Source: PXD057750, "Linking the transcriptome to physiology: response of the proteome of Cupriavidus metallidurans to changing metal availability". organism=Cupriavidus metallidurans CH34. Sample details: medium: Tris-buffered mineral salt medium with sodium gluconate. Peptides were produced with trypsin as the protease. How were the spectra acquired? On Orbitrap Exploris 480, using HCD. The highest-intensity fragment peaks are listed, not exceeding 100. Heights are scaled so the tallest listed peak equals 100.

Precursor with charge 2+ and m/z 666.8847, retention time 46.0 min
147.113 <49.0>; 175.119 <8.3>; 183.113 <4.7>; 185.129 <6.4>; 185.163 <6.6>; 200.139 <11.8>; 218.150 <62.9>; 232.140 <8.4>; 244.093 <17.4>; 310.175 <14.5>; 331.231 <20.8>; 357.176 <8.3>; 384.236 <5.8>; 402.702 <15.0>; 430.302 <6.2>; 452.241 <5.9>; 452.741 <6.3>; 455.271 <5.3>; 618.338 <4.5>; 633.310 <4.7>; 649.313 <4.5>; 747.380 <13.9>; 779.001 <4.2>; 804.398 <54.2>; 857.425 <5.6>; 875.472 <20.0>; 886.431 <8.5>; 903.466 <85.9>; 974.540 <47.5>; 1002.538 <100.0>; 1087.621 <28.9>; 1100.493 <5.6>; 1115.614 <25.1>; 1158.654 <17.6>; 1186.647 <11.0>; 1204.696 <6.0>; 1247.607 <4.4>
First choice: RVQAYEGVVIAK
How sure: 99%
Runners-up: n/a
Molecular formula: C60H101N17O17; Intensity explained: 86%; Bonds covered: 9 of 11; Protein: Large ribosomal subunit protein bL19 (rplS, Q1LQD9); Location: 43-54; Observed mass: 1331.755 Da
Assigned peaks: {"147.113": "y1", "218.150": "y2", "331.231": "y3", "430.302": "y4", "384.236": "b3", "455.271": "b4", "618.338": "b5", "747.380": "b6", "804.398": "b7", "402.702": "b7 2+", "903.466": "b8", "452.241": "b8 2+", "1002.538": "b9", "1115.614": "b10", "1186.647": "b11", "200.139": "y2-H2O", "1158.654": "y11-H2O", "886.431": "b8-NH3", "875.472": "a8", "974.540": "a9", "1087.621": "a10", "185.129": "internal-IA", "452.741": "b8 2+ M+1"}